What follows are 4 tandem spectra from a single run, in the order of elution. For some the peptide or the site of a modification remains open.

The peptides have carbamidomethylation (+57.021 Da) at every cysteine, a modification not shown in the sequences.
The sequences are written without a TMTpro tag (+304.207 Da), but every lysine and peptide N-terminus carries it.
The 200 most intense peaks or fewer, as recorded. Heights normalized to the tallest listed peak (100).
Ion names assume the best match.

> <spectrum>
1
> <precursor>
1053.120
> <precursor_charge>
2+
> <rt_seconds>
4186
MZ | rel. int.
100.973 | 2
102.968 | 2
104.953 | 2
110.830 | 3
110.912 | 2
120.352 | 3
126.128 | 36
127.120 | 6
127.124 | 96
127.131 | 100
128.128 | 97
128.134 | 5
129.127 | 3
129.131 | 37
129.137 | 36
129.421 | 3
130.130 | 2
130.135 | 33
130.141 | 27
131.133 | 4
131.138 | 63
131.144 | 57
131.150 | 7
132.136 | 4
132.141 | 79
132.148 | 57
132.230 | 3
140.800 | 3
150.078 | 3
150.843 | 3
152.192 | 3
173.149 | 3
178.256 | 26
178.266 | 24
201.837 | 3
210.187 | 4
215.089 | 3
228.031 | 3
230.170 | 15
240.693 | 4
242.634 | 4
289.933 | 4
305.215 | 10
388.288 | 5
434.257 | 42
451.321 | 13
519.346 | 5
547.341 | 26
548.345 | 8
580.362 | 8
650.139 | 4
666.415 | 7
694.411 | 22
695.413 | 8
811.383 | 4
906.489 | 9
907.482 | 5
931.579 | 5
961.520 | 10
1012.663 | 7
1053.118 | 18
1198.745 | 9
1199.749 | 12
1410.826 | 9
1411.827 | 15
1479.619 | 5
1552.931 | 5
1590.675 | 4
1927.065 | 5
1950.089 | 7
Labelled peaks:
- 451.321: y1
- 580.362: y2
- 1012.663: y3
- 1198.745: y4
- 1410.826: y6
- 434.257: b1
- 547.341: b2
- 694.411: b3
- 906.489: b5
- 519.346: a2
- 666.415: a3
- 305.215: whole tag
- 126.128: tag reporter
- 127.120: tag reporter
- 127.124: tag reporter
- 127.131: tag reporter
- 128.128: tag reporter
- 128.134: tag reporter
- 129.127: tag reporter
- 129.131: tag reporter
- 129.137: tag reporter
- 130.130: tag reporter
- 130.135: tag reporter
- 130.141: tag reporter
- 131.133: tag reporter
- 131.138: tag reporter
- 131.144: tag reporter
- 131.150: tag reporter
- 132.136: tag reporter
- 132.141: tag reporter
- 132.148: tag reporter
- 548.345: b2 13C
- 695.413: b3 13C
- 1199.749: y4 13C
- 1411.827: y6 13C
First choice: ELFPDWKEK via the M+1 peak
Estimated confidence: near certain, 99%
Formula: C81[13C]21H157N15[15N]6O25; Intensity explained: 83%; From protein: Electron transfer flavoprotein-ubiquinone oxidoreductase, mitochondrial (Etfdh, Q921G7); Precursor neutral mass: 2104.225 Da (M+1 peak)

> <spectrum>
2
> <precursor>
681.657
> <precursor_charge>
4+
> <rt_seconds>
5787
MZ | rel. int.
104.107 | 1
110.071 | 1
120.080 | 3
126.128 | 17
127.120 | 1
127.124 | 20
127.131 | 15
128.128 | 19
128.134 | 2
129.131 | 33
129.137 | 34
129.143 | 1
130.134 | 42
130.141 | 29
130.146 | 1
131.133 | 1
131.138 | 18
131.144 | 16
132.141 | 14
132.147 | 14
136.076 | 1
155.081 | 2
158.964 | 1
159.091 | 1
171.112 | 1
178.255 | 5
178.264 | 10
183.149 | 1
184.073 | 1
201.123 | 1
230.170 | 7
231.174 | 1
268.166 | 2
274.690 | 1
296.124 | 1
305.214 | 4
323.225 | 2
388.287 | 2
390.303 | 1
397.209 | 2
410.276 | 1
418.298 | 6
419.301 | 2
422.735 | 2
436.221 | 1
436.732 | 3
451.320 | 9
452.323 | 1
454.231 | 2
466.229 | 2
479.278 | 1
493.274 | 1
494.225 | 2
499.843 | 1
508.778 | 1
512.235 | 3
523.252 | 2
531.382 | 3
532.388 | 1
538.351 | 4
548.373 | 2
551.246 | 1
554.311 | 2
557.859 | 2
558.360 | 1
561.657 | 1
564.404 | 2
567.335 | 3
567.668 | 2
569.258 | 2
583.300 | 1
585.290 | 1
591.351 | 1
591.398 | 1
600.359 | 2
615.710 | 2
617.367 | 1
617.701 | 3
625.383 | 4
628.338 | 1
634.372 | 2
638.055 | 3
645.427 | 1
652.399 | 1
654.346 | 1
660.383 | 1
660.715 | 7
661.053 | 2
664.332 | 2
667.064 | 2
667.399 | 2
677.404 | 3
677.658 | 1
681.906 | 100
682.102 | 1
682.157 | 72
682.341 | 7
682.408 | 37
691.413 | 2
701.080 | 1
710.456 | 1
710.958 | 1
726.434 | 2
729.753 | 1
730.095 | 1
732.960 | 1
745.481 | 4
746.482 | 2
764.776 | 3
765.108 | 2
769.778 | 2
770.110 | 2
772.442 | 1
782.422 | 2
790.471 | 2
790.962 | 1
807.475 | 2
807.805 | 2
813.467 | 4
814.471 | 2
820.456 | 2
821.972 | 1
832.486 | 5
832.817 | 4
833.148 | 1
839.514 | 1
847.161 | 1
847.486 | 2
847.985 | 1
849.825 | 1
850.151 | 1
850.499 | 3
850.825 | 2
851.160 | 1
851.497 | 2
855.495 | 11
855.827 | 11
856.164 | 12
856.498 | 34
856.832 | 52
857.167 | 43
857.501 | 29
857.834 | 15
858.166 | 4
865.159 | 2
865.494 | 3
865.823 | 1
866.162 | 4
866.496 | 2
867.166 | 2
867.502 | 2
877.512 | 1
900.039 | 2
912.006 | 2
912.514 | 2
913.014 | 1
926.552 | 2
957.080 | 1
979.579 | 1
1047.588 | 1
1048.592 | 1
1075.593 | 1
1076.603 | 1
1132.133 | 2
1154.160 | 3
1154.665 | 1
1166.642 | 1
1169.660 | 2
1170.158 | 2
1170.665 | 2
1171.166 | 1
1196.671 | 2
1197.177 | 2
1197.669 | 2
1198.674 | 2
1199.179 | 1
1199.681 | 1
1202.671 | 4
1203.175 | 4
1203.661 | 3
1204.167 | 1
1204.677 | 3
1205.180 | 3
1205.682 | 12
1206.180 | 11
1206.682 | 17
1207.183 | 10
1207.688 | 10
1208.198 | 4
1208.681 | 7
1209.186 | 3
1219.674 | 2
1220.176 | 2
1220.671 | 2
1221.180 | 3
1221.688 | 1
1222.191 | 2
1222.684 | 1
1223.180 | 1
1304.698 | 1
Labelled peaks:
- 451.320: y1
- 538.351: y2
- 625.383: y3
- 726.434: y4
- 813.467: y5
- 926.552: y6
- 1304.698: y9
- 617.367: y11^3
- 660.383: y12^3
- 1047.588: y13^2
- 418.298: b1
- 531.382: b2
- 745.481: b4
- 710.456: b7^2
- 856.498: b5-18
- 390.303: a1
- 677.404: parent-17^4
- 305.214: whole tag
- 126.128: tag reporter
- 127.120: tag reporter
- 127.124: tag reporter
- 127.131: tag reporter
- 128.128: tag reporter
- 128.134: tag reporter
- 129.131: tag reporter
- 129.137: tag reporter
- 129.143: tag reporter
- 130.134: tag reporter
- 130.141: tag reporter
- 130.146: tag reporter
- 131.133: tag reporter
- 131.138: tag reporter
- 131.144: tag reporter
- 132.141: tag reporter
- 132.147: tag reporter
- 419.301: b1 13C
- 452.323: y1 13C
- 532.388: b2 13C
- 617.701: y11^3 13C
- 677.658: parent-17^4 13C
- 710.958: b7^2 13C
- 746.482: b4 13C
- 814.471: y5 13C
- 857.501: b5-18 13C
First choice: IIVDELKQEVISTSSK and a sodium ion in place of a proton (+21.982 Da), position not fixed by the fragments
Estimated confidence: very likely, 90%
From protein: Small ribosomal subunit protein RACK1 (Rack1, P68040); Precursor neutral mass: 2722.599 Da

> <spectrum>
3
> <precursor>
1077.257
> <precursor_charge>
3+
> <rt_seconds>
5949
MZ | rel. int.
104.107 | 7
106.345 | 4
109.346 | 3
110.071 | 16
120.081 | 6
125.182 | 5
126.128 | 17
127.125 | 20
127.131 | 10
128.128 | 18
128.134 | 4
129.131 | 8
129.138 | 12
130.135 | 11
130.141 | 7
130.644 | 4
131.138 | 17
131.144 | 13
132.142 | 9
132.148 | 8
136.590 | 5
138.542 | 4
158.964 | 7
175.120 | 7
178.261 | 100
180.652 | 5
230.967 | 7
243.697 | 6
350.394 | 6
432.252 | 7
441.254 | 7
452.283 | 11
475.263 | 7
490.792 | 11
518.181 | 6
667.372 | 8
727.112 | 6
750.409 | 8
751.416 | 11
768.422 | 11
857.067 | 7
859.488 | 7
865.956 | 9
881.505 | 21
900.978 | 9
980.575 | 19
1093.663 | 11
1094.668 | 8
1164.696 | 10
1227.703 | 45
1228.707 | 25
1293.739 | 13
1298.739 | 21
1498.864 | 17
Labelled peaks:
- 175.120: y1
- 475.263: y5
- 1227.703: y12
- 1298.739: y13
- 1498.864: y15
- 452.283: b1
- 667.372: b3
- 768.422: b4
- 881.505: b5
- 980.575: b6
- 1093.663: b7
- 1164.696: b8
- 1293.739: b9
- 751.416: b11^2
- 865.956: b13^2
- 750.409: b4-18
- 110.071: imm(H)
- 120.081: imm(F)
- 126.128: tag reporter
- 127.125: tag reporter
- 127.131: tag reporter
- 128.128: tag reporter
- 128.134: tag reporter
- 129.131: tag reporter
- 129.138: tag reporter
- 130.135: tag reporter
- 130.141: tag reporter
- 131.138: tag reporter
- 131.144: tag reporter
- 132.142: tag reporter
- 132.148: tag reporter
- 1094.668: b7 13C
- 1228.707: y12 13C
First choice: FQSTLVIAEHANDSLAPITLNTITAAGR via the M+1 peak
Estimated confidence: near certain, 98%
Formula: C136[13C]7H235N37[15N]2O45; Intensity explained: 66%; From protein: Electron transfer flavoprotein subunit alpha, mitochondrial (Etfa, Q99LC5); Precursor neutral mass: 3228.749 Da (M+1 peak)

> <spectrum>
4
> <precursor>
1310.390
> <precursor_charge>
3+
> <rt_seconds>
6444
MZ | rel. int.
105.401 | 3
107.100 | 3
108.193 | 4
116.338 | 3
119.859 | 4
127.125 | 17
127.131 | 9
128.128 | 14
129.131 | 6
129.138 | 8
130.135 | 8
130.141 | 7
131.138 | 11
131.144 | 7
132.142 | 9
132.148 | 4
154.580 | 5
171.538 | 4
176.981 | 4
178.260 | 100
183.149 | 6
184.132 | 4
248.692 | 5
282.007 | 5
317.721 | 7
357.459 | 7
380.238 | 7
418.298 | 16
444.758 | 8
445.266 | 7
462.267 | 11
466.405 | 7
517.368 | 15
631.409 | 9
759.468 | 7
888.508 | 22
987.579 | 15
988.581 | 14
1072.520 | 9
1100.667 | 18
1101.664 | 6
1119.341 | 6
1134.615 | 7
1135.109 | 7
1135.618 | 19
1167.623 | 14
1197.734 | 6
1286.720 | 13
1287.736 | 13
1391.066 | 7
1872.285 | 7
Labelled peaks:
- 462.267: y4
- 418.298: b1
- 517.368: b2
- 631.409: b3
- 759.468: b4
- 888.508: b5
- 987.579: b6
- 1100.667: b7
- 1286.720: b9
- 127.125: tag reporter
- 127.131: tag reporter
- 128.128: tag reporter
- 129.131: tag reporter
- 129.138: tag reporter
- 130.135: tag reporter
- 130.141: tag reporter
- 131.138: tag reporter
- 131.144: tag reporter
- 132.142: tag reporter
- 132.148: tag reporter
- 988.581: b6 13C
- 1101.664: b7 13C
First choice: LVNQEVLADPLVPPQLTIKDFYM(ox)TDSISR via the M+2 peak
Estimated confidence: likely, 70%
Not ruled out: LVNQEVLADP(ox)LVPPQLTIKDFYMTDSISR via the M+2 peak (long shot, 5%); LVNQEVLADPLVP(ox)PQLTIKDFYMTDSISR via the M+2 peak (long shot, 5%); LVNQEVLADPLVPP(ox)QLTIKDFYMTDSISR via the M+2 peak (long shot, 5%)
From protein: NADH-ubiquinone oxidoreductase 75 kDa subunit, mitochondrial (Ndufs1, Q91VD9); Precursor neutral mass: 3928.148 Da (M+2 peak)

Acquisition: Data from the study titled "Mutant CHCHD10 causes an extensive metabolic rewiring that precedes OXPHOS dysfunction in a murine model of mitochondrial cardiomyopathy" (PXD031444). Species: Mus musculus. Conditions of this sample: material: heart. Digestion: trypsin. Acquisition: HCD on Orbitrap Fusion Lumos.